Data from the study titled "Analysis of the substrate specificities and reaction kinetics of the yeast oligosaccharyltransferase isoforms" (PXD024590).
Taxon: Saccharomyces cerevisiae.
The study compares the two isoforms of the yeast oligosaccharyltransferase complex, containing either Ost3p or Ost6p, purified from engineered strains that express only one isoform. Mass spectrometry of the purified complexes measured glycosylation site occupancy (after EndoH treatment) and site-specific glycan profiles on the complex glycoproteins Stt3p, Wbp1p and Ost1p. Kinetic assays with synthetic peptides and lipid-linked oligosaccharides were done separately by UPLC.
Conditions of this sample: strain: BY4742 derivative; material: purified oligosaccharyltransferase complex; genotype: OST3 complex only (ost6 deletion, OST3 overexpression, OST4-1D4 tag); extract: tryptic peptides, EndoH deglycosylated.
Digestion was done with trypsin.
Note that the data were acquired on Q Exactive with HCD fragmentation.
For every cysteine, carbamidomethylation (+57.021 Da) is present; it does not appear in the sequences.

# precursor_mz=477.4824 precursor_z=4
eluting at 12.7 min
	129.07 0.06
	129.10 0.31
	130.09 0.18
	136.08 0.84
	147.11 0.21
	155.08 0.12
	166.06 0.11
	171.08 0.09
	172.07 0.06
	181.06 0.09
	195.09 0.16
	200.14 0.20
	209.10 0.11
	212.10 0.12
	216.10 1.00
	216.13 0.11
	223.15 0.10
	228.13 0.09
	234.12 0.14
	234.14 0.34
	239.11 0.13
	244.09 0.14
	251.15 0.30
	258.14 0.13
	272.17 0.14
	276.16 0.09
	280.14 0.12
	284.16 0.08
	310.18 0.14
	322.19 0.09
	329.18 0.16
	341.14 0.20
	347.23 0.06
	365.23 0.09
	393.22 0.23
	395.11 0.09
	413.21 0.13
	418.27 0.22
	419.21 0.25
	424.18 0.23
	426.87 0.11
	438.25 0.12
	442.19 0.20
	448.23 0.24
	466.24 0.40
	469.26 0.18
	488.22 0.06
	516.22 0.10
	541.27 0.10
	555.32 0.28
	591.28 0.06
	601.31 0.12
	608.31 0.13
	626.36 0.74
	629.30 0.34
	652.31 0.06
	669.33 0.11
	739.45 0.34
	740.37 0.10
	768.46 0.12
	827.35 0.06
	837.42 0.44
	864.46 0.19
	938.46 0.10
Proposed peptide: IHGSAYPGGETPAQQHEK
Confidence: very strong
Runners-up: none found
Modified residues: none
Calculated mass: 1905.8969 Da
Share of listed intensity explained: 53%
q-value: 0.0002
Protein match: Retrograde regulation protein 3 (RTG3, P38165)
Location: 46-63
Organism: Saccharomyces cerevisiae
Observed mass: 1905.900 Da
Residues the ladder does not order: I1-H2, G3-A5, G8-E10
Peaks accounted for: 147.11 -> y1, 276.16 -> y2, 413.21 -> y3, 541.27 -> y4, 669.33 -> y5, 740.37 -> y6, 837.42 -> y7, 419.21 -> y7 2+, 938.46 -> y8, 591.28 -> y11 2+, 426.87 -> y12 3+, 251.15 -> b2, 466.24 -> b5, 629.30 -> b6, 129.10 -> y1-H2O, 130.09 -> y1-NH3, 258.14 -> y2-H2O, 652.31 -> y5-NH3, 448.23 -> b5-H2O, 223.15 -> a2, 438.25 -> a5, 601.31 -> a6, 212.10 -> internal-PGG, 216.10 -> internal-GSA, 244.09 -> internal-GGE, 341.14 -> internal-PGGE, 442.19 -> internal-PGGET, 136.08 -> Imm-Y